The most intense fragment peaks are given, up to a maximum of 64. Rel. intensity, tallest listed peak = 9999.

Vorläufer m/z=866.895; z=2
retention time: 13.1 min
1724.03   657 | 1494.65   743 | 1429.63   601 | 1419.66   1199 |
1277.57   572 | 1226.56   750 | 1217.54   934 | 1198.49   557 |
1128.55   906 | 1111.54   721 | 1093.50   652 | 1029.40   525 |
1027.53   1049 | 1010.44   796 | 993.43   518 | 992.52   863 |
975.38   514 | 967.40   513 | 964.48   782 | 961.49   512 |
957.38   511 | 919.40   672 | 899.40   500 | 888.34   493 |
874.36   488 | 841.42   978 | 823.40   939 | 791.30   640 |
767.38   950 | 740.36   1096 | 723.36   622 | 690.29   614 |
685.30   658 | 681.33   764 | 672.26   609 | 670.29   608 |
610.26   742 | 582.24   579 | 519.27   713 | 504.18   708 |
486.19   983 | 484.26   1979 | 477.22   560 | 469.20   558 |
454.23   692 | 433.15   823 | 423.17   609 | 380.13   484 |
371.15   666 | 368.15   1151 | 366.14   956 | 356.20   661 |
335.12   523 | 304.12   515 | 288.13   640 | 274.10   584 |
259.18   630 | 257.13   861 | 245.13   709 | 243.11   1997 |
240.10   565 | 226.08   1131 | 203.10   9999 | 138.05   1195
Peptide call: NQIQQQTWTDEGTPS
Match confidence: 99%
Mods: none
Molecular formula: C72H109N21O29
Calculated monoisotopic mass: 1731.7700 Da
Backbone bonds with an ion: 9 of 14
Protein match: Leucyl-cystinyl aminopeptidase (LNPEP, Q9UIQ6)
Taxon: Homo sapiens
Peak assignments: 203.10 y2; 243.11 b2; 484.26 b4; 226.08 b2-NH3; 740.36 b6; 1027.53 b8; 841.42 b7; 823.40 b7-H2O; 1128.55 b9; 257.13 int(QQ); 1226.56 b10-NH3; 1111.54 b9-NH3; 356.20 b3; 288.13 int(TW); 723.36 b6-NH3; 1429.63 b12; 993.43 y9; 874.36 y8-H2O

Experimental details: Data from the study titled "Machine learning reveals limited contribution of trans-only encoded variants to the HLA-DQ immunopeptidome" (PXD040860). Sample species: Homo sapiens. Sample details: run type: fraction series; strain: IHW09004; material: HLA-homozygous B lymphoblastoid cells; medium: RPMI with 15% fetal bovine serum and sodium pyruvate; extract: HLA-DQ-bound peptides (SPVL3 antibody affinity eluate); fraction: RP-HPLC fraction 18. Digestion protocol: none (no protease). Source instrument: TripleTOF 5600.